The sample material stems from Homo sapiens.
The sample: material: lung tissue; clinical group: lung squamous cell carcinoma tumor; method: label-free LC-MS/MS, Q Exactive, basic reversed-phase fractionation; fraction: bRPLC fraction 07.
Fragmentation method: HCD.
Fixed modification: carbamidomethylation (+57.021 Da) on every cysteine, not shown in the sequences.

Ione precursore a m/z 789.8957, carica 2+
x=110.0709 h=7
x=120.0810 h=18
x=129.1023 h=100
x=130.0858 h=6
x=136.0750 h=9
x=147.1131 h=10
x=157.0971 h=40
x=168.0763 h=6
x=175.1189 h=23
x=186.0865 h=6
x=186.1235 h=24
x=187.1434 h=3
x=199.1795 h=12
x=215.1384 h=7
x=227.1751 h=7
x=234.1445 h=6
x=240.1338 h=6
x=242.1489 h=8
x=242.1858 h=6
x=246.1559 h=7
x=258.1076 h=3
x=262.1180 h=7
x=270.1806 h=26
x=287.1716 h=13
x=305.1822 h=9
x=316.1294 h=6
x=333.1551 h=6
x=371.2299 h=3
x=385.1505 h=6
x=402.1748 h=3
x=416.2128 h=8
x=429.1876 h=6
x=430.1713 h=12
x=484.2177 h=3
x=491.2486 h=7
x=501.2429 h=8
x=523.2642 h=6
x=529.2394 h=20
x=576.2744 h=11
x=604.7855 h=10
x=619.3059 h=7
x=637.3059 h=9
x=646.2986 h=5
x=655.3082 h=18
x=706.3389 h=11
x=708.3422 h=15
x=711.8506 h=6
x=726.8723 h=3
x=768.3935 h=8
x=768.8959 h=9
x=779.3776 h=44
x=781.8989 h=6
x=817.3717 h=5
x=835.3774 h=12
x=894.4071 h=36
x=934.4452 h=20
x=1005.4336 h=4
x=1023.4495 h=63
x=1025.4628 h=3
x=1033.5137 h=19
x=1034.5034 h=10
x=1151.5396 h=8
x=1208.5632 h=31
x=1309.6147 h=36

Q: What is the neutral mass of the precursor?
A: Neutral mass = 2 × (m/z − 1.00728) = 1577.777 Da.

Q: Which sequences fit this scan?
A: [+43.0058]-LITGKEDAANNYAR (confidence 99%)

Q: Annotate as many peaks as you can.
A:
129.1023 → a1
136.0750 → imm. Y
157.0971 → b1
175.1189 → y1
186.0865 → internal AN
186.1235 → internal GK
187.1434 → internal IT-CO
215.1384 → internal IT
242.1858 → a2
246.1559 → y2
258.1076 → internal DAA
270.1806 → b2
287.1716 → internal TGK
371.2299 → b3
416.2128 → internal TGKE
523.2642 → y4
576.2744 → y10^2+
604.7855 → y11^2+
637.3059 → y5
646.2986 → y12-H2O^2+
655.3082 → y12^2+
708.3422 → y6
711.8506 → y13^2+
779.3776 → y7
894.4071 → y8
1005.4336 → y9-H2O
1023.4495 → y9
1151.5396 → y10
1208.5632 → y11
1309.6147 → y12

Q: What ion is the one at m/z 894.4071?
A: m/z 894.4071 = y8; the last 8 residues (DAANNYAR), charge 1+.

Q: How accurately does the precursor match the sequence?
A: Calculated m/z 789.8972 implies an error of -1.9 ppm.

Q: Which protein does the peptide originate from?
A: Tubulin alpha-1A chain (TUBA1A, Q71U36), residues 92 to 105; number of other genes with the same peptide: 6.